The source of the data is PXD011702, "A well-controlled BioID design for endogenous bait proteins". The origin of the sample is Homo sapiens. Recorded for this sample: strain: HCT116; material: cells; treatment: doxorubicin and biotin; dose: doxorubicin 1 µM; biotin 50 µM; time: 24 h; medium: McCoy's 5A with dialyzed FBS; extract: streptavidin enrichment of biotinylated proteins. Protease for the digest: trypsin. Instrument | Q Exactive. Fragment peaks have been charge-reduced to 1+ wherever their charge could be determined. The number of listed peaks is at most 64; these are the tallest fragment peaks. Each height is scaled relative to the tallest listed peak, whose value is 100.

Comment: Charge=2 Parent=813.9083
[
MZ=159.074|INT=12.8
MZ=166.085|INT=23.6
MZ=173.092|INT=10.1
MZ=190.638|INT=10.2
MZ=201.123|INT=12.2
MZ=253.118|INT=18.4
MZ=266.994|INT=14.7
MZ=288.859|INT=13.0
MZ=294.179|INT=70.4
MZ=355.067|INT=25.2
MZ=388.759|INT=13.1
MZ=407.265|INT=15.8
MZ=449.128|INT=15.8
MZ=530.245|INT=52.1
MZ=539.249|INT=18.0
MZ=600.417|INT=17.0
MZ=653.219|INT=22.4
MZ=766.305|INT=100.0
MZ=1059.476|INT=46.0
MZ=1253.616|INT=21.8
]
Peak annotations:
166.085,y1
253.118,y2
449.128,b4
653.219,b6
766.305,b7
1059.476,b10-H2O
159.074,internal AS
Putative peptide: M[Oxidation]DADGFLPITLIASF (90%)
Modifications: oxidation on M1
Theoretical neutral mass: 1625.8011 Da
Cleavages seen: 5 of 14
From protein: La-related protein 1 (LARP1, Q6PKG0)
Position in protein: 430-444
Protein's organism: Homo sapiens
Neutral mass: 1625.802 Da
Cleavage: one end was not made by the enzyme
Residues whose order the peaks leave open: M1-D4, G5-F6, P8-A13